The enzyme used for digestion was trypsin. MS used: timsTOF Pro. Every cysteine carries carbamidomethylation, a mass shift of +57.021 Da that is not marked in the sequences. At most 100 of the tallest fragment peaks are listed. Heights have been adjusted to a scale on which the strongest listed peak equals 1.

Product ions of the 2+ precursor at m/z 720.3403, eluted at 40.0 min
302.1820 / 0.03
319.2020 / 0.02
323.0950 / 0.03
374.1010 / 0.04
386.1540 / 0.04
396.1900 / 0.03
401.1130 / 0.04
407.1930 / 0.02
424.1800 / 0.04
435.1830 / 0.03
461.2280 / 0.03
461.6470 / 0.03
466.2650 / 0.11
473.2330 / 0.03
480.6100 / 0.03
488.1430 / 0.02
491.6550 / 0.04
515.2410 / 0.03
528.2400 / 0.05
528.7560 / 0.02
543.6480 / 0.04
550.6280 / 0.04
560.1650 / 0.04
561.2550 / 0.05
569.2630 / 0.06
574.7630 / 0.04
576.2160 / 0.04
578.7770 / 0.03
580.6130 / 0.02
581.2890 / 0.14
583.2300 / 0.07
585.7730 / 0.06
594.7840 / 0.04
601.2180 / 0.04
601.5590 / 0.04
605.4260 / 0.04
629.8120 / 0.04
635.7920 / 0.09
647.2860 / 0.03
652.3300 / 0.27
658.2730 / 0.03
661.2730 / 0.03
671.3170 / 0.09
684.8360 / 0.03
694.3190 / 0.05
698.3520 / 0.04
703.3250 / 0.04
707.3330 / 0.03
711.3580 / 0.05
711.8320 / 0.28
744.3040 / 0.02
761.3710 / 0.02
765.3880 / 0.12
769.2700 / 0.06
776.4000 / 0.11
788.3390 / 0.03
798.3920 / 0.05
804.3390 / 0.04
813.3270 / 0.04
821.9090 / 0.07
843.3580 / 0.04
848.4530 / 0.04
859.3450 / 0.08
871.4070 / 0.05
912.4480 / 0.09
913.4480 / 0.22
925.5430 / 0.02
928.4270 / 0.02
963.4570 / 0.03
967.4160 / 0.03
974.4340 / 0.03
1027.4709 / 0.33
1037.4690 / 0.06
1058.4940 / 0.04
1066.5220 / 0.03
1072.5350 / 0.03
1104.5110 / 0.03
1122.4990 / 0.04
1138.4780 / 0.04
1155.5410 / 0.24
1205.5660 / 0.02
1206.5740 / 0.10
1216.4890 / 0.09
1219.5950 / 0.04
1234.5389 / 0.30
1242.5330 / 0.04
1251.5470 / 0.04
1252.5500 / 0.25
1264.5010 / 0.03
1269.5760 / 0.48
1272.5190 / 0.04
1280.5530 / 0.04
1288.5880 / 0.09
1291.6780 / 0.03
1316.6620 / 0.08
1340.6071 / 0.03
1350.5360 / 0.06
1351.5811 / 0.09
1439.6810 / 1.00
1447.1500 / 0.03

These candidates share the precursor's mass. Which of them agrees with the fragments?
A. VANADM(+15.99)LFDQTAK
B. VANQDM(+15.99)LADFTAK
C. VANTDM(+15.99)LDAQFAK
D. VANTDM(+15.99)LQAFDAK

Option B. b and y ions with a match: 4 for A, 11 for B, 3 for C and 3 for D.

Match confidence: 0.99
Peak assignments: 319.20 y3, 466.27 y4, 581.29 y5, 652.33 y6, 912.45 y8, 1027.47 y9, 1155.54 y10, 1269.58 y11, 1340.61 y12, 528.24 b5, 974.43 b9, 848.45 y8-CH4SO, 569.26 y10-H2O++, 1251.55 y11-H2O, 1252.55 y11-NH3, 396.19 b4-NH3, 711.83 precursor-NH3++, 1439.68 precursor